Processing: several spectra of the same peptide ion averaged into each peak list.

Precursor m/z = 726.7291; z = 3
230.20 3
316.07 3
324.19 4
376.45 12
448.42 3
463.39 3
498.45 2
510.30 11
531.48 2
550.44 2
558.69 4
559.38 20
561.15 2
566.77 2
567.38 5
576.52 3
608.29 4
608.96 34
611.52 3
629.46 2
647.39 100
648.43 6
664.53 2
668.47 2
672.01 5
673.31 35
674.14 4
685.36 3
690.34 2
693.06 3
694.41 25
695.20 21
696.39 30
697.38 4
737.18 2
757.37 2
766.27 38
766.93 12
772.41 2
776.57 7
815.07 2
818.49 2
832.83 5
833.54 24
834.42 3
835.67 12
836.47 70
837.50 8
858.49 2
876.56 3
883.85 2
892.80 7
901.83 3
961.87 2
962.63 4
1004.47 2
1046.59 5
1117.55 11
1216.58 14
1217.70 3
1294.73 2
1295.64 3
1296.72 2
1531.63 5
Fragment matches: 324.19 (y(4)^2+), 376.45 (y(1)), 463.39 (y(2)), 559.38 (b(9)^2+), 566.77 (y(9)^2+), 608.96 (b(10)^2+), 647.39 (y(4)), 648.43 (y(4) M+1), 672.01 (y(11)^2+), 673.31 (b(11)^2+), 693.06 (b(12)-H2O^2+), 766.27 (b(13)^2+), 776.57 (y(5)), 815.07 (b(14)^2+), 818.49 (b(6)-H2O), 833.54 (y(6)), 834.42 (y(6) M+1), 836.47 (b(6)), 837.50 (b(6) M+1), 962.63 (y(7)), 1046.59 (b(8)), 1117.55 (b(9)), 1216.58 (b(10)), 1217.70 (b(10) M+1), 1531.63 (b(13))
Best hit: (+229.16)-TM(+15.99)ASTVPLAVEGEPSSK(+229.16) 99%
Mods: a TMT 6/10/11-plex tag on the N-terminus, oxidation on M2 and a TMT 6/10/11-plex tag on K17
Elemental formula: C88[13C]8H162N20[15N]2O32S
Monoisotopic mass: 2177.1655 Da
Intensity explained: 67%
Bond coverage: 10 of 16
Source protein: Sucrose synthase 2 (SUS1, P49036)
Location: 800-816
Species: Zea mays

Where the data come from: Taxonomy: Zea mays. How were the ions fragmented? By CID. The fragment scans are low resolution (about ±0.5 m/z).